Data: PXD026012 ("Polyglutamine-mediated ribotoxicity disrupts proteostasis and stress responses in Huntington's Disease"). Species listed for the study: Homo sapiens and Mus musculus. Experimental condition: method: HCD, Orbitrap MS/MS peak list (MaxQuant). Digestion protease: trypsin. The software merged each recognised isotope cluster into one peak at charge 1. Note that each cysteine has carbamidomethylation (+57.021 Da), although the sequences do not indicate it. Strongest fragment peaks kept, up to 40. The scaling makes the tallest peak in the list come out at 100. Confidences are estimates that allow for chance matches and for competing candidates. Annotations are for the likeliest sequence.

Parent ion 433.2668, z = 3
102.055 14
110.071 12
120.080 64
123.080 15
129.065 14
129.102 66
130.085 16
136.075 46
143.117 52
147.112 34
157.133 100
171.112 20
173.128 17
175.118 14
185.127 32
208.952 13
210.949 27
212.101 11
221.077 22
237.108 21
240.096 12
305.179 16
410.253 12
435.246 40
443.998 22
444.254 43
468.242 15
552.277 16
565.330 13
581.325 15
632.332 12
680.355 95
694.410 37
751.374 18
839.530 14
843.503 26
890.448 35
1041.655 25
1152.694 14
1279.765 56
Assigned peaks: [(147.112, "y1+ +K"), (1041.655, "y9+"), (129.102, "y1-H2O+"), (130.085, "y1-NH3+"), (839.530, "y7-H2O+"), (1152.694, "y10-NH3+"), (240.096, "b2-NH3+"), (552.277, "b5-H2O+"), (102.055, "immonium E")]
Peptide call: QQALEVIKQLK, probability 60%
Measured neutral mass: 1296.779 Da